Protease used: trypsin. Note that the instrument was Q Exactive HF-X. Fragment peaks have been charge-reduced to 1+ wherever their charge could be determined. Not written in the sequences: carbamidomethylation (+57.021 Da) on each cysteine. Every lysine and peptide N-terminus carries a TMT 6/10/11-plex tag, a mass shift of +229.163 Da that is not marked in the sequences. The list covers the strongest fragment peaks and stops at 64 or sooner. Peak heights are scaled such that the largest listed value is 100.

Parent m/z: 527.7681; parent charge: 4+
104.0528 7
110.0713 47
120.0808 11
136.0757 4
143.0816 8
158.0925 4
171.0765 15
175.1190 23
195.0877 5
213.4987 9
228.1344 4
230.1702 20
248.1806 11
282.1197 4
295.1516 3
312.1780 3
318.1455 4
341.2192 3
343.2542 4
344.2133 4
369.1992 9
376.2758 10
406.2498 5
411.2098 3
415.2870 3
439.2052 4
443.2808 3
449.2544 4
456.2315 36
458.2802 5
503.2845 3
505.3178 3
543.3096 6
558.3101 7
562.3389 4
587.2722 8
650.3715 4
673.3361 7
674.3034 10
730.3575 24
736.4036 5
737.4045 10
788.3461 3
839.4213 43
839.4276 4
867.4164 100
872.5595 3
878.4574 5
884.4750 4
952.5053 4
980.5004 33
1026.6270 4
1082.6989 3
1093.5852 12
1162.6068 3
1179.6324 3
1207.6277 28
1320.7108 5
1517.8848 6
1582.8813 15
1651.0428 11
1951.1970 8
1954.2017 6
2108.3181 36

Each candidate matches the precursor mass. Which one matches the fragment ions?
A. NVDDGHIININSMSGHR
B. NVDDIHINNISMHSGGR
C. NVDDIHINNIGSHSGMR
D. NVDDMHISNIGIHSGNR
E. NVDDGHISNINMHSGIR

Answer: A (NVDDGHIININSMSGHR).

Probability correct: 0.99
Ion assignments:
104.05  immonium M
110.07  immonium H
158.09  y1-NH3
175.12  y1
195.09  internal-GH
228.13  internal-IN
230.17  tag ion
282.12  internal-SGH
295.15  y2-NH3
312.18  y2
341.22  internal-IIN
344.21  b1
369.20  y3
415.29  a2
439.21  y4-NH3
443.28  b2
456.23  y4
558.31  b3
587.27  y5
673.34  b4
674.30  y6
730.36  b5
788.35  y7
839.42  a6
867.42  b6
952.51  a7
980.50  b7
1093.59  b8
1179.63  a9
1207.63  b9
1320.71  b10